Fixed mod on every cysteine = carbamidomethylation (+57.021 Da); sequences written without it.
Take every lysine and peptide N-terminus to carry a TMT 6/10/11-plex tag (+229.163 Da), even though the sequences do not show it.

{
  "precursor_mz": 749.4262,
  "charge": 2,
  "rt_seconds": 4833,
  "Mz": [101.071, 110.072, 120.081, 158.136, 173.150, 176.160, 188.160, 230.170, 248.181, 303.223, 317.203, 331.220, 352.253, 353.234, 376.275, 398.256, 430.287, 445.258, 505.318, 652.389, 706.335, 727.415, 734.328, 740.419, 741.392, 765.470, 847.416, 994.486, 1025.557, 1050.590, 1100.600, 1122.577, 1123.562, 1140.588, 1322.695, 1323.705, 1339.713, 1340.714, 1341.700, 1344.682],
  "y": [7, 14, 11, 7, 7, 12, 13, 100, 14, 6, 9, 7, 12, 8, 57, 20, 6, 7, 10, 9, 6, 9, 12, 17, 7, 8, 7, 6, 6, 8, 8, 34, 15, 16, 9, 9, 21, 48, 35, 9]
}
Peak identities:
y1+ +K: 376.275
b1+ +S: 317.203
b2+ +L: 430.287
b8+: 1122.577
parent-H2O++: 740.419
imm H: 110.072
imm F: 120.081
intact tag: 230.170
Proposed peptide: SLHTLFGDK plus a sodium ion in place of a proton (+21.982 Da), site not determined
Confidence: 0.25
Lower-ranked matches: another sequence or form (confidence 0.75)
Measured neutral mass: 1496.838 Da

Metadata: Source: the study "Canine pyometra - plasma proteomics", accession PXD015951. Sample species: Canis lupus familiaris. Sample details: material: blood plasma. Protease used: trypsin. The mass spectrometer was Q Exactive Plus.